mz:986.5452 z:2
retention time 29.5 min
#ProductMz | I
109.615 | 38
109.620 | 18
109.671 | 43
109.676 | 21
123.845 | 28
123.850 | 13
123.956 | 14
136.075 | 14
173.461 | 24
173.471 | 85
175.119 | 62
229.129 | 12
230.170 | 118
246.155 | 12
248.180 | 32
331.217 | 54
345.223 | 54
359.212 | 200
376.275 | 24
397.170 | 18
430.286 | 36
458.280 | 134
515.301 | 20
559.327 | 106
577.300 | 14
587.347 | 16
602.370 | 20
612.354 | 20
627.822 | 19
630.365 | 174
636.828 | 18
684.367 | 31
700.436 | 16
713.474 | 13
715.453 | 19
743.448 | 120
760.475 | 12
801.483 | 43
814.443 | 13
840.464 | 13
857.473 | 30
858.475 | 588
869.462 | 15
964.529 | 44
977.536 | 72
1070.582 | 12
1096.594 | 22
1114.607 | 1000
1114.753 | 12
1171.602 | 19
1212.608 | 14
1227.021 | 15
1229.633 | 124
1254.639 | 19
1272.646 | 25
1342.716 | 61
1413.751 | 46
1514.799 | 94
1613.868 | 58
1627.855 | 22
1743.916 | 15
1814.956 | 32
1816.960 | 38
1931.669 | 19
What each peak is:
- 1114.607: y10
- 858.475: b6
- 359.212: b1
- 630.365: b4
- 458.280: b2
- 1229.633: y11
- 743.448: b5
- 230.170: intact tag
- 559.327: b3
- 1514.799: y14
- 977.536: prec-H2O 2+
- 175.119: y1
- 1342.716: y12
- 1613.868: y15
- 345.223: y3
- 331.217: a1
- 1413.751: y13
- 801.483: y7
- 430.286: a2
- 1272.646: b10
- 1627.855: b13
- 1096.594: y10-H2O
- 612.354: b4-H2O
- 602.370: a4
- 715.453: a5
- 1254.639: b10-H2O
- 1171.602: b9
- 700.436: y6
- 587.347: y5
- 1212.608: y11-NH3
- 840.464: b6-H2O
- 229.129: y2-NH3
- 246.155: y2
Sequence: [+229.1629]-EVTAIDPSETILEVAR
Probability correct: 0.99
PTMs: a TMT 6/10/11-plex tag on the N-terminus; Theoretical neutral mass: 1971.0727 Da; Error: +1.6 ppm; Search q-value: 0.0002; Organism: Chaetomium thermophilum

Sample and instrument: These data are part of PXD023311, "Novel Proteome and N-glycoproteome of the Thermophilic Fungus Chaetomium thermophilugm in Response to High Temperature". Sample origin: Thermochaetoides thermophila. Conditions of this sample: strain: CGMCC 3.17990; material: mycelium; medium: CCM medium; time: 3 days growth; temperature: 30, 50 and 55 °C mixed in one TMT set; fraction: 9. The proteins underwent trypsin digestion. Acquired on Q Exactive Plus with HCD.